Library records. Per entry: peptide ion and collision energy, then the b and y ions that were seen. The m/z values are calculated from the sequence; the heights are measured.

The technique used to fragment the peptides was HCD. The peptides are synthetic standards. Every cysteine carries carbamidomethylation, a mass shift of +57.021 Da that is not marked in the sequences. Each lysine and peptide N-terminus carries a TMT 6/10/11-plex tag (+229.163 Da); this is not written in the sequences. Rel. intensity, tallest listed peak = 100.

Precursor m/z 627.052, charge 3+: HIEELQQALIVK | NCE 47
184.118	2	b1++
240.660	3	b2++
305.182	34	b3++
367.229	100	b1
369.703	72	b4++
376.276	81	y1
426.245	17	b5++
475.344	88	y2
480.313	42	b2
490.274	9	b6++
554.303	3	b7++
588.428	34	y3
589.822	2	b8++
609.356	48	b3
701.512	14	y4
738.398	80	b4
772.549	6	y5
851.482	25	b5
979.541	11	b6
1107.600	1	b7

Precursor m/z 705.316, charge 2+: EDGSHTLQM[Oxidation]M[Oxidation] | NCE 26
166.053	24	y1
313.089	55	y2
428.704	18	b6++
441.147	33	y3
485.246	10	b7++
549.275	62	b8++
554.231	11	y4
622.793	100	b9++
755.352	39	b5
856.400	38	b6
936.391	17	y8
969.484	69	b7
1097.542	67	b8

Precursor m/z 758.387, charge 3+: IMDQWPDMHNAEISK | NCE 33
343.254	21	b1
376.276	34	y1
463.308	90	y2
474.295	6	b2
514.290	44	y7++
576.392	75	y3
579.811	33	y8++
589.322	66	b3
685.850	31	y10++
692.323	41	b9++
705.434	71	y4
717.380	85	b4
749.344	59	b10++
776.472	89	y5
778.890	5	y11++
784.863	38	b11++
849.384	40	b12++
890.514	100	y6
903.460	82	b5
905.926	5	b13++
965.953	6	y14++
1027.573	20	y7
1115.539	81	b7
1246.580	48	b8
1273.641	5	y9
1370.694	10	y10

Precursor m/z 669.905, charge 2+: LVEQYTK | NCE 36
343.254	100	b1
376.276	42	y1
442.323	58	b2
477.323	43	y2
571.365	53	b3
640.387	52	y3
699.424	47	b4
768.445	45	y4
862.487	27	b5
897.488	57	y5
963.535	14	b6
996.556	63	y6

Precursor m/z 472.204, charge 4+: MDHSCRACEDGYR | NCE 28
175.119	9	y1
307.152	35	b3++
339.492	3	b6+++
350.668	8	b4++
361.211	1	b1
395.204	21	y3
416.514	5	b8+++
425.173	3	y10+++
459.528	7	b9+++
470.859	23	y11+++
476.238	43	b2
497.871	17	b10+++
510.231	11	y4
513.725	4	y8++
516.878	4	b11+++
544.252	3	b7++
593.740	28	y9++
613.297	3	b3
624.268	3	b8++
637.256	100	y10++
639.273	4	y5
746.302	3	b10++
774.813	8	b11++

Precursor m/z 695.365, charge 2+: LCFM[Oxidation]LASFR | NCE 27
175.119	85	y1
322.187	12	y2
343.254	100	b1
409.219	10	y3
480.257	10	y4
503.285	25	b2
593.341	12	y5
650.353	65	b3
740.376	7	y6
797.389	12	b4
887.444	6	y7
910.473	8	b5
1047.475	16	y8
1068.542	11	b7
1215.610	7	b8